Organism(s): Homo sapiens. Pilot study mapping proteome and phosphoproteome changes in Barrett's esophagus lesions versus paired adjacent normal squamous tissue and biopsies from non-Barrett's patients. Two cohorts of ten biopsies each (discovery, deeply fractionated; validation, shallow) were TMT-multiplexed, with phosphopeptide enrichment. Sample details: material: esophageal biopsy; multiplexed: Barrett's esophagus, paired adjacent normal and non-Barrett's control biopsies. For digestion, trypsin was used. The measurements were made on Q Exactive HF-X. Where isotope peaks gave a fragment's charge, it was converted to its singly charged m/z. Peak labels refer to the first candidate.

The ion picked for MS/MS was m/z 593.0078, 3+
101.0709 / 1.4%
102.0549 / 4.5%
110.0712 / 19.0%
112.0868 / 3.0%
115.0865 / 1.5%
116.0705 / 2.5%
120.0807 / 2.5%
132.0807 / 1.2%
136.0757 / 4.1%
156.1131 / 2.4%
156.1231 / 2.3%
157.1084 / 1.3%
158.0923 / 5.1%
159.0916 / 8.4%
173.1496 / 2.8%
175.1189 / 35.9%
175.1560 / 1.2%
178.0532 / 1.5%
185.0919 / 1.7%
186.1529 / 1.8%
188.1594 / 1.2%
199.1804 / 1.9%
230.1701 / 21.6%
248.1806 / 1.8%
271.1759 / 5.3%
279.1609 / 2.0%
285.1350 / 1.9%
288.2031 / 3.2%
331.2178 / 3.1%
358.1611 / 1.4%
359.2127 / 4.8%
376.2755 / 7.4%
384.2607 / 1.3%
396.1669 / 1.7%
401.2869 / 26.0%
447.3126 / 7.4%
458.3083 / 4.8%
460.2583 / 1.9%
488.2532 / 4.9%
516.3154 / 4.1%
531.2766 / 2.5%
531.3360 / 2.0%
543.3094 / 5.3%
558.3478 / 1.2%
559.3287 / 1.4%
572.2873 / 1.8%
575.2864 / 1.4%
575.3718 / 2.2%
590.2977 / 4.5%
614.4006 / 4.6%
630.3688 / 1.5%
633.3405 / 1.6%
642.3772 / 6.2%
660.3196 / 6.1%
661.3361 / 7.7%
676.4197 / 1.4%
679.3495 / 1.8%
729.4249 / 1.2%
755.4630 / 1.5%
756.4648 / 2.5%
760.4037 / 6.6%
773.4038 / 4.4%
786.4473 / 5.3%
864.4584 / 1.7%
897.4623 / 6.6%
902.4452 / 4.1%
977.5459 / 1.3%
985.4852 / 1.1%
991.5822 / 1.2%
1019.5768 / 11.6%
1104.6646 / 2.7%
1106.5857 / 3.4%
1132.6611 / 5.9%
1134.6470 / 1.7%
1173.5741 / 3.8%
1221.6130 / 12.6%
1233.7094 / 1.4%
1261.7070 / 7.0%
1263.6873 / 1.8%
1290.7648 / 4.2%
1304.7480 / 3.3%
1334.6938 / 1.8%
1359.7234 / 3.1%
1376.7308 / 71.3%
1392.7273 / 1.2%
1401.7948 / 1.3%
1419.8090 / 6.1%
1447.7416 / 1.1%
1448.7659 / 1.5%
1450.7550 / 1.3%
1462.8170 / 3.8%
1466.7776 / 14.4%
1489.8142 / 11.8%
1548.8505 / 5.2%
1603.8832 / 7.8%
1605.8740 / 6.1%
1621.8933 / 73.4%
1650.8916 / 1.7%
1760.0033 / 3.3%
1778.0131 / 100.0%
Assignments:
y1 +R	175.1189
y2 +L	288.2031
y3 +L	401.2869
y4 +D	516.3154
y7^2 +K(tmt)LE	558.3478
b1 +(tmt)-E	359.2127
b2 +E	488.2532
b3 +S	575.2864
b5 +SK(tmt)	1019.5768
b6 +L	1132.6611
b7 +E	1261.7070
b8 +D	1376.7308
b9 +L	1489.8142
y1-H2O	157.1084
y1-NH3	158.0923
y2-NH3	271.1759
y3-NH3	384.2607
a1	331.2178
a2	460.2583
a5	991.5822
a6	1104.6646
a7	1233.7094
int. LED	358.1611
E immonium	102.0549
R-NH3 immonium	112.0868
whole tag	230.1701
Putative peptide: (tmt)-EESSK(tmt)LEDLLR 0.99
Mods: a TMT 6/10/11-plex tag on the N-terminus and a TMT 6/10/11-plex tag on K5
Chemical formula: C71[13C]8H135N17[15N]2O26
Theoretical neutral mass: 1776.0035 Da
Mass error: -1.1 ppm
Explained intensity: 36%
Bond coverage: 10 of 10
Organism: Homo sapiens
Cleavage: one end was not made by the enzyme